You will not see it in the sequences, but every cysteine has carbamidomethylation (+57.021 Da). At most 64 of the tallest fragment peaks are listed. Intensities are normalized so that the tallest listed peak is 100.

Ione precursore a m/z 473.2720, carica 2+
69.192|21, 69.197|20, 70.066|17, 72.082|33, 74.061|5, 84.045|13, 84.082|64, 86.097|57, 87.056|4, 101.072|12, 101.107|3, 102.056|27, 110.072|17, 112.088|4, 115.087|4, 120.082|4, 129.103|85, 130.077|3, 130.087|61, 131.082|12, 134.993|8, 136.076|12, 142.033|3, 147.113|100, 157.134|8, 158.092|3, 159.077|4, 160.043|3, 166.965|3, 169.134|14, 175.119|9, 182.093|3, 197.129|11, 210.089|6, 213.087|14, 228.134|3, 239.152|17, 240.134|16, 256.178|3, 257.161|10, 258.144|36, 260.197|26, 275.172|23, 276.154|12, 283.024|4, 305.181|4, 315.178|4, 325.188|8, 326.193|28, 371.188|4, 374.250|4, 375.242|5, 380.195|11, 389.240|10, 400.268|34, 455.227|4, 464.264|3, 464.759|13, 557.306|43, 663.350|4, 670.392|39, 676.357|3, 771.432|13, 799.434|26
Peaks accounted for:
m/z 147.113: y1 +K
m/z 276.154: y2 +E
m/z 389.240: y3 +L
m/z 159.077: b2 +SA
m/z 315.178: b3 +R
m/z 557.306: b5 +LE
m/z 670.392: b6 +L
m/z 799.434: b7 +E
m/z 129.103: y1-H2O
m/z 130.087: y1-NH3
m/z 258.144: y2-H2O
m/z 131.082: a2
m/z 464.264: prec-H2O++
m/z 464.759: prec-NH3++
m/z 84.045: immonium E-H2O
m/z 84.082: immonium K-NH3
m/z 86.097: immonium L/I
m/z 101.107: immonium K
m/z 102.056: immonium E
m/z 112.088: immonium R-NH3
Interpretation: SARLELEK - 0.95
Modified residues: none | Chemical formula: C40H72N12O14 | Share of listed intensity explained: 57% | Cleavages seen: 5 of 7 | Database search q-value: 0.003 | Protein match: Coiled-coil domain-containing protein 127 (Ccdc127, Q3TC33) | Location: 181-188 | Organism: Mus musculus | Residues whose order the peaks leave open: S1-A2, L4-E5

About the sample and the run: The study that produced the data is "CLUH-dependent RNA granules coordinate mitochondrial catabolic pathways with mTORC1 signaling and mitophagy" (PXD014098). Origin (species): Mus musculus. Experimental condition: material: primary hepatocytes; genotype: liver-specific Cluh knockout. The protein sample was treated with trypsin for digestion. Mass spectrometer: Q Exactive. Fragmentation method: HCD.